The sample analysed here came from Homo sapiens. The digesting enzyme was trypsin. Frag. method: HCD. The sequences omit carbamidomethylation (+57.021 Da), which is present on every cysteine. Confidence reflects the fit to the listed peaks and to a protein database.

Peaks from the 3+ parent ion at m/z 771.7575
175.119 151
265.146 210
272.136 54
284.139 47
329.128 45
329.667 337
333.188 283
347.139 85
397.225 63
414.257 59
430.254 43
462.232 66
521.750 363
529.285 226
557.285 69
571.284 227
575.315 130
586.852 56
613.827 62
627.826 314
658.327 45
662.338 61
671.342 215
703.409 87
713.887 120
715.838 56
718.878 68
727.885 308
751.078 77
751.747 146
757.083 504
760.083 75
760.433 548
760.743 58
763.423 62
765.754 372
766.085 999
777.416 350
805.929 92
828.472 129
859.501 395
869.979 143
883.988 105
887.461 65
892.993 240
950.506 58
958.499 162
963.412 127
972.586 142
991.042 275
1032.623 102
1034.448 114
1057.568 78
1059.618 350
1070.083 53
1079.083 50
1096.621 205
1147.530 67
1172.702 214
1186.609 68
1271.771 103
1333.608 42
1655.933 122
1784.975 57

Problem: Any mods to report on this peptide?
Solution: None to report.

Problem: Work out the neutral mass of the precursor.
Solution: It comes to 2312.251 Da, via (m/z − 1.00728) × 3.

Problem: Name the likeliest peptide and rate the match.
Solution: TRRDEPTGEVLSLVGKLEGTR (99%)

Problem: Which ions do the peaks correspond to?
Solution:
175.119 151 y1
265.146 210 b4^2+
272.136 54 internal-RD
284.139 47 n/a
329.128 45 n/a
329.667 337 b5^2+
333.188 283 y3
347.139 85 n/a
397.225 63 n/a
414.257 59 b3
430.254 43 y8^2+
462.232 66 y4
521.750 363 b9^2+
529.285 226 b4
557.285 69 n/a
571.284 227 b10^2+
575.315 130 y5
586.852 56 y11^2+
613.827 62 n/a
627.826 314 b11^2+
658.327 45 b5
662.338 61 b12-H2O^2+
671.342 215 b12^2+
703.409 87 y6
713.887 120 n/a
715.838 56 n/a
718.878 68 b13-H2O^2+
727.885 308 b13^2+
751.078 77 n/a
751.747 146 n/a
757.083 504 n/a
760.083 75 n/a
760.433 548 y7
760.743 58 n/a
763.423 62 n/a
765.754 372 precursor-H2O^3+
766.085 999 precursor-NH3^3+
777.416 350 b14^2+
805.929 92 b15^2+
828.472 129 y16^2+
859.501 395 y8
869.979 143 b16^2+
883.988 105 y17-H2O^2+
887.461 65 n/a
892.993 240 y17^2+
950.506 58 y18^2+
958.499 162 n/a
963.412 127 n/a
972.586 142 y9
991.042 275 b18^2+
1032.623 102 n/a
1034.448 114 n/a
1057.568 78 n/a
1059.618 350 y10
1070.083 53 b20^2+
1079.083 50 n/a
1096.621 205 n/a
1147.530 67 n/a
1172.702 214 y11
1186.609 68 n/a
1271.771 103 y12
1333.608 42 n/a
1655.933 122 y16
1784.975 57 y17

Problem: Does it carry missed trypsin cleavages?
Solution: 3, after R2, R3 and K16.